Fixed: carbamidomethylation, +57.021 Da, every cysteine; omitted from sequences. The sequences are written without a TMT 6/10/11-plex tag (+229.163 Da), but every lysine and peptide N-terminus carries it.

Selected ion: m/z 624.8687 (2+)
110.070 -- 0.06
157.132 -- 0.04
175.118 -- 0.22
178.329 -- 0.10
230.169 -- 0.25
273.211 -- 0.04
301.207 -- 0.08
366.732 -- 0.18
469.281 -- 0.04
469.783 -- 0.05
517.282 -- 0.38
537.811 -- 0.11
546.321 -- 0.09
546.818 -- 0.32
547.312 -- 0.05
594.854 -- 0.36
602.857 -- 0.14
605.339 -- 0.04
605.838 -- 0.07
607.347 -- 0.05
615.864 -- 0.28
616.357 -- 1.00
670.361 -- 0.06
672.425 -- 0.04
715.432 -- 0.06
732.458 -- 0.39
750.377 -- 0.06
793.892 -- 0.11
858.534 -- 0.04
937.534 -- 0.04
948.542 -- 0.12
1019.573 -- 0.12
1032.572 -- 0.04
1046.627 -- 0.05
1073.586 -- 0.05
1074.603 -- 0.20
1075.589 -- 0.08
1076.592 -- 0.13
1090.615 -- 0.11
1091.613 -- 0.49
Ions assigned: 175.12: y1; 230.17: whole tag; 273.21: a1; 301.21: b1; 366.73: y4^2+; 517.28: b3; 537.81: b6^2+; 615.86: precursor-H2O^2+; 616.36: precursor-NH3^2+; 715.43: y4-NH3; 732.46: y4; 948.54: y6; 1046.63: a6; 1074.60: b6
Suggested sequence: ATDAKER [favoured]
Observed mass: 1247.723 Da

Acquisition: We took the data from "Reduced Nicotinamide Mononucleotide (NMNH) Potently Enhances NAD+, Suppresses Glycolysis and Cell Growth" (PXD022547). Species sampled: Homo sapiens. Sample conditions: material: cultured cells. The protein sample was treated with trypsin for digestion. Which instrument and fragmentation? Orbitrap Fusion Lumos and HCD.